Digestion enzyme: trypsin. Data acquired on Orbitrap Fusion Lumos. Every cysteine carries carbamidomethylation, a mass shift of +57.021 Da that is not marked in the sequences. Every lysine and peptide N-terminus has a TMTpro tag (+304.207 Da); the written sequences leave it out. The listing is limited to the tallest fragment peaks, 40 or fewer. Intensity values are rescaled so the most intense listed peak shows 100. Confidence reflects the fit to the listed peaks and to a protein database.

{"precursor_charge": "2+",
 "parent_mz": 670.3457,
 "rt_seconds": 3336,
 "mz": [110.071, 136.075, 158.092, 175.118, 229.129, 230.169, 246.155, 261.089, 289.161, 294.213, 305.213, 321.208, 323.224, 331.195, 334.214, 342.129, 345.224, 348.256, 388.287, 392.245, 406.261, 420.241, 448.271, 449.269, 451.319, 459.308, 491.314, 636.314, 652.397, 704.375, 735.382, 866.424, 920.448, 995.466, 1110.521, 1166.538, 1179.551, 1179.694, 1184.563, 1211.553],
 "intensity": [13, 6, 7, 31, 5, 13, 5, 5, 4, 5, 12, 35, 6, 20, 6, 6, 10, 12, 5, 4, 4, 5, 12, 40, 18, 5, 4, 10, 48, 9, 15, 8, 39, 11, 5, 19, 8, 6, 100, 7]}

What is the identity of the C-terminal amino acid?
Arginine, written R.

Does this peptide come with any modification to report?
Negative.

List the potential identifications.
DSEVMEVAR, 0.99

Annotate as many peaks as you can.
{"y1-NH3": 158.092, "y1": 175.118, "y2-NH3": 229.129, "y2": 246.155, "tag ion": 305.213, "y3": 345.224, "a1": 392.245, "b1": 420.241, "b3": 636.314, "y6": 704.375, "b4": 735.382, "b5": 866.424, "y8": 920.448, "b6": 995.466}

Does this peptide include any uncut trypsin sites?
There are none.